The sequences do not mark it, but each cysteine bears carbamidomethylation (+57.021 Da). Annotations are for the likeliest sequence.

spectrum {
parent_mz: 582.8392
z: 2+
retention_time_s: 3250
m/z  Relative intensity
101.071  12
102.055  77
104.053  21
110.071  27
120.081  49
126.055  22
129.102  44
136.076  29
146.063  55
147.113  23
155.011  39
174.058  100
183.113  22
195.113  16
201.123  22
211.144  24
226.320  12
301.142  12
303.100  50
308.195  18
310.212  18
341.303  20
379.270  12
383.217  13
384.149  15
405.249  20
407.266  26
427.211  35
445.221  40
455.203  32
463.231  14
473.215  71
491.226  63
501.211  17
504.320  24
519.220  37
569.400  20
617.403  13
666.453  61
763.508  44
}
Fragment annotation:
ion	m/z
y1	147.11
y5	569.40
y6	666.45
y7	763.51
b1	174.06
b2	303.10
y1-18	129.10
a1	146.06
int(PPL)	308.20
int(PLV)	310.21
int(PPPL)	405.25
int(PPLV)	407.27
int(PPPLV)	504.32
int(PPPLVL)	617.40
imm E	102.06
imm M	104.05
Suggested sequence: [Acetyl]-MEVPPPLVLK (confidence 99%)
Mods: acetylation on the N-terminus | Elemental formula: C55H93N11O14S | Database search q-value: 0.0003 | From protein: Alanine--glyoxylate aminotransferase (Agxt, Q9W3Z3) | Residues: 1-10 | Organism: Drosophila melanogaster | Neutral mass: 1163.664 Da | Order not fixed by the main ion series: P6-L9

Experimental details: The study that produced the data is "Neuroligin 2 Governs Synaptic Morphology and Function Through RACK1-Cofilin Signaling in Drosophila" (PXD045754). organism=Drosophila melanogaster. Sample details: extract: affinity pull-down. The sample was digested using trypsin. The mass spectrometer used was Q Exactive, with HCD as the fragmentation method.